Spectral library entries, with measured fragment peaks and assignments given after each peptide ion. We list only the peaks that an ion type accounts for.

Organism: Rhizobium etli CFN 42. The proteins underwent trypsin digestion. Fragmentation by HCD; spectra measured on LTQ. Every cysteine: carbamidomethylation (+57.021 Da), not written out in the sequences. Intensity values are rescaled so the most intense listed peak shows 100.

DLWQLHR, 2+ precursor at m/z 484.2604
110.0719; 20 (immonium H)
159.0925; 89 (immonium W)
175.1198; 55 (y1)
201.1242; 100 (a2)
223.1563; 10 (LH-CO internal)
229.1195; 13 (b2)
251.1512; 13 (LH internal)
312.1792; 27 (y2)
315.1470; 13 (WQ internal)
361.6918; 40 (y5-NH3^2)
370.2047; 35 (y5^2)
415.1999; 10 (b3)
425.2636; 52 (y3)
426.7471; 10 (y6^2)
535.3113; 6 (y4-H2O)
536.2947; 12 (y4-NH3)
543.2578; 4 (b4)
553.3226; 88 (y4)
722.3770; 7 (y5-NH3)
739.4039; 87 (y5)
Conf.: very strong, 99%

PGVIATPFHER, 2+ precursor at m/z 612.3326
110.0719; 10 (immonium H)
120.0815; 15 (immonium F)
155.0825; 55 (b2)
175.1199; 47 (y1)
226.1560; 9 (a3)
254.1512; 76 (b3)
339.2411; 21 (a4)
367.2357; 15 (b4)
410.2784; 6 (a5)
438.2742; 11 (b5)
603.3259; 7 (prec-H2O^2)
685.3448; 65 (y5)
786.3924; 47 (y6)
839.4239; 6 (y7-H2O)
857.4307; 100 (y7)
970.5151; 64 (y8)
1069.5854; 10 (y9)
1126.6079; 21 (y10)
Conf.: very strong, 99%

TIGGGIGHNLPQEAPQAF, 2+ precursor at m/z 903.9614
110.0719; 8 (immonium H)
166.0871; 7 (y1)
187.1450; 23 (a2)
215.1399; 8 (b2)
297.1572; 64 (APQ internal)
355.1623; 14 (PQE internal)
365.1821; 7 (y3)
368.1943; 11 (b5-H2O)
426.2001; 19 (PQEA internal)
445.2102; 19 (y4-NH3)
462.2368; 100 (y4)
533.2739; 10 (y5)
637.8306; 8 (b13^2)
673.3490; 7 (b14^2)
693.3716; 11 (b8)
790.3900; 7 (b9-NH3)
807.4131; 27 (b9)
887.4241; 13 (y8)
892.5040; 13 (a10)
920.4982; 81 (b10)
1017.5464; 6 (b11)
1145.6128; 17 (b12)
1246.6643; 6 (a13)
1274.6536; 37 (b13)
1317.6945; 15 (a14)
1327.6863; 6 (b14-H2O)
1328.6726; 13 (b14-NH3)
1345.6914; 79 (b14)
Conf.: very strong, 99%

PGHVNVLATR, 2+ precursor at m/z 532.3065
110.0719; 39 (immonium H)
155.0824; 6 (b2)
158.0930; 5 (y1-NH3)
175.1198; 31 (y1)
195.0882; 10 (GH internal)
209.1408; 9 (HV-CO internal)
237.1358; 12 (HV internal)
276.1681; 5 (y2)
292.1418; 45 (b3)
294.1576; 5 (GHV internal)
347.2059; 12 (y3)
363.2154; 13 (a4)
391.2112; 18 (b4)
455.2687; 81 (y8^2)
460.2903; 23 (y4)
483.7796; 35 (y9^2)
488.2250; 7 (b5-NH3)
505.2543; 6 (b5)
523.3020; 10 (prec-H2O^2)
559.3593; 14 (y5)
604.3228; 5 (b6)
673.4022; 100 (y6)
772.4704; 73 (y7)
909.5295; 8 (y8)
966.5533; 11 (y9)
Conf.: very strong, 99%